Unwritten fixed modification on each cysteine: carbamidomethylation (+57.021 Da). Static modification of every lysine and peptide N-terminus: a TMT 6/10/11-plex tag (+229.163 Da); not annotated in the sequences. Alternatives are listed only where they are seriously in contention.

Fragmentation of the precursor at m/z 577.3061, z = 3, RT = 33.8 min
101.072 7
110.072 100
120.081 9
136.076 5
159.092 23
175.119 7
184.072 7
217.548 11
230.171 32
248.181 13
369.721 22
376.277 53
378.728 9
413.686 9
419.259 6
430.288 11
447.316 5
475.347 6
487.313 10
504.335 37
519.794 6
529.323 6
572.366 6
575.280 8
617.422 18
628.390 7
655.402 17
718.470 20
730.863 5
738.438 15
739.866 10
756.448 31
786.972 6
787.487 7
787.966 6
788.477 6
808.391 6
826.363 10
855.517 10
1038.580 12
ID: SM[+15.9949]M[+15.9949]NTWTLQK (prob. 99%)
PTMs: oxidation on M2 and oxidation on M3; Theoretical neutral mass: 1728.8945 Da; Intensity explained: 35%; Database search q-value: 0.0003; Protein match: Endoplasmic reticulum aminopeptidase 1 (Erap1, Q9JJ22); Protein's organism: Rattus norvegicus; Observed mass: 1728.896 Da; Order not shown by the fragments: S1-T5
Matched peaks: 101.072: Imm-Q | 159.092: Imm-W | 230.171: intact tag | 376.277: y(1) | 487.313: y(2)-NH3 | 504.335: y(2) | 617.422: y(3) | 718.470: y(4) | 826.363: b(5)

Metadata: The sample is from Rattus norvegicus. Digestion protease: trypsin. Instrument used: Q Exactive HF. Fragmentation used: HCD.